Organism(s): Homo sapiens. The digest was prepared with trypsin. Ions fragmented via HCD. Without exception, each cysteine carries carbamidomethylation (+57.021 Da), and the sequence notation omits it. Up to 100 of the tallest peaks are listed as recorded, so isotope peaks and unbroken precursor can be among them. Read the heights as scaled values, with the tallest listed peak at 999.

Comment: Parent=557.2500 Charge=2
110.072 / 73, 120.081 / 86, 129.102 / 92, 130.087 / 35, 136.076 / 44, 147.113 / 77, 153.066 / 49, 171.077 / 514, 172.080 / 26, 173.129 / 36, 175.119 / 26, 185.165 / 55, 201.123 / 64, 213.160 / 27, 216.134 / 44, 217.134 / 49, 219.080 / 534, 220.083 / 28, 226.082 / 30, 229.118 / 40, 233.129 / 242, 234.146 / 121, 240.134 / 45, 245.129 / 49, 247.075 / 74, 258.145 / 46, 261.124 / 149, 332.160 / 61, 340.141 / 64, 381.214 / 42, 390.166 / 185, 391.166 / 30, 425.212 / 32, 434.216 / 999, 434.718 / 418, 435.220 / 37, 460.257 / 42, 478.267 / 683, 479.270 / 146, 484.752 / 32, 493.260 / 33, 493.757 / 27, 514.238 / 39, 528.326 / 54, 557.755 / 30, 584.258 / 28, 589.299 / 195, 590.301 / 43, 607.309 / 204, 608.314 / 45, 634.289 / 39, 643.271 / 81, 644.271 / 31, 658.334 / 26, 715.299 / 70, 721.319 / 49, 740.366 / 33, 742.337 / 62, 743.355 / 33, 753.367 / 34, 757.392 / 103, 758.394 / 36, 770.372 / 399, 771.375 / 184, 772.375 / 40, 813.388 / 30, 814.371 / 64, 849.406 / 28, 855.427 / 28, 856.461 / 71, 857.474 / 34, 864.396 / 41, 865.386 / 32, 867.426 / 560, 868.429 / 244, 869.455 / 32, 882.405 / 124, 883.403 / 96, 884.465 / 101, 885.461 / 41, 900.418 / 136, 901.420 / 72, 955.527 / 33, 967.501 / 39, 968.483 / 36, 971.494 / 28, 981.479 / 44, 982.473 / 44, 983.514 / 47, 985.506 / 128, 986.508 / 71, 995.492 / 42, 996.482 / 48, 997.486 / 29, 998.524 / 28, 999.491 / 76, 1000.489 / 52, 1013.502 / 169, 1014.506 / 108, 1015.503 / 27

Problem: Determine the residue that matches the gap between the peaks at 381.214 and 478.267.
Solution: The residue matching the gap of 97.053 is proline (P), residue mass 97.053.

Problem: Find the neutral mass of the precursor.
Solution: 1112.485 Da, i.e. (m/z − 1.00728) × 2.

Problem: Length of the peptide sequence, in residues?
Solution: Length: 9 residues.

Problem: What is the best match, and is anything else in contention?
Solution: DMPYQ[+0.9840]PFSK
Probability: 99%
Not ruled out: none close

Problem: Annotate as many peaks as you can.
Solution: 120.081 Imm-F, 129.102 y1-H2O, 130.087 y1-NH3, 136.076 Imm-Y, 147.113 y1, 216.134 y2-H2O, 217.134 PF-CO internal, 219.080 a2, 220.083 a2 isotope, 233.129 PY-CO internal, 234.146 y2, 245.129 PF internal, 247.075 b2, 261.124 PY internal, 332.160 PFS internal, 381.214 y3, 390.166 PYQ[+0.9840] internal, 391.166 PYQ[+0.9840] internal isotope, 425.212 y7-H2O^2, 434.216 y7^2, 434.718 y7^2 isotope, 435.220 y7^2 2nd isotope, 460.257 y4-H2O, 478.267 y4, 479.270 y4 isotope, 589.299 y5-H2O, 590.301 y5-H2O isotope, 607.309 y5, 608.314 y5 isotope, 634.289 PYQ[+0.9840]PF internal, 721.319 PYQ[+0.9840]PFS internal, 770.372 y6, 771.375 y6 isotope, 772.375 y6 2nd isotope, 867.426 y7, 868.429 y7 isotope

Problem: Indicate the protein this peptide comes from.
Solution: Eukaryotic translation initiation factor 3 subunit D (EIF3D, O15371), residues 27 to 35.

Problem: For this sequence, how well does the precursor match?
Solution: The m/z calculates to 557.2497, so the error is +0.5 ppm.

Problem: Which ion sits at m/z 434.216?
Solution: The signal at m/z 434.216 is annotated y7^2: the last 7 residues (PYQPFSK), charge 2+.

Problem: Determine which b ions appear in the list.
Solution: b2.